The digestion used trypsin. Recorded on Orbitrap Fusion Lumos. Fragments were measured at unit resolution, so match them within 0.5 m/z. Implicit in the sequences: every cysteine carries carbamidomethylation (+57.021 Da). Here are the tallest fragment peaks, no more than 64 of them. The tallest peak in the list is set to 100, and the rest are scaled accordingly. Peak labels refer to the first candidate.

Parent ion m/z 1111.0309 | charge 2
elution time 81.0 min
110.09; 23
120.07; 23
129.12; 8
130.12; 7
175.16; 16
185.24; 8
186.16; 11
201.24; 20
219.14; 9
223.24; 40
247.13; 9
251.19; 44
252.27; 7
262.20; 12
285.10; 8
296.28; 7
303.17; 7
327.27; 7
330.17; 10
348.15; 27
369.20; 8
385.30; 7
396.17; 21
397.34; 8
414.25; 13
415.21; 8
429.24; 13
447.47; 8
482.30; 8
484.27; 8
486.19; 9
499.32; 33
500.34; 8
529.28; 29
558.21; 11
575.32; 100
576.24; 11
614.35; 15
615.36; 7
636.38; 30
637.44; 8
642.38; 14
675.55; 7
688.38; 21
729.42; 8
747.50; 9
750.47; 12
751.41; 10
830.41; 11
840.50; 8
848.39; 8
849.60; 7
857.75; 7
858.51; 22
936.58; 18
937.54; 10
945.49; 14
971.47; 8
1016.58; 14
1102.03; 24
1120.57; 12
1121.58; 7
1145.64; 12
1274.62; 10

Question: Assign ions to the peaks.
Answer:
y1: 175.16
y2: 262.20
y5: 575.32
y6: 688.38
y8: 858.51
y9: 945.49
y10: 1016.58
y11: 1145.64
y12: 1274.62
b2: 201.24
b3: 348.15
b8: 848.39
y5-NH3: 558.21
y8-H2O: 840.50
b3-H2O: 330.17
b4-H2O: 429.24
b5-H2O: 486.19
b6-H2O: 614.35
b8-H2O: 830.41
prec-H2O++: 1102.03
immonium F: 120.07
y5 isotope: 576.24

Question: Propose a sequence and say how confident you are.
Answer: EAFVGQSEVEEASGLLPSESR
Conf.: 99%

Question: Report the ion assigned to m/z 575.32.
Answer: The ion at m/z 575.32 is y5, corresponding to the last 5 residues (PSESR), charge 1+.

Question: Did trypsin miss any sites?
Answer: Zero missed sites.

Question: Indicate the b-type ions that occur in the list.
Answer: b2, b3 and b8.

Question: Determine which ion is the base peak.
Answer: Ion y5 is the peak at m/z 575.32: the last 5 residues (PSESR), charge 1+.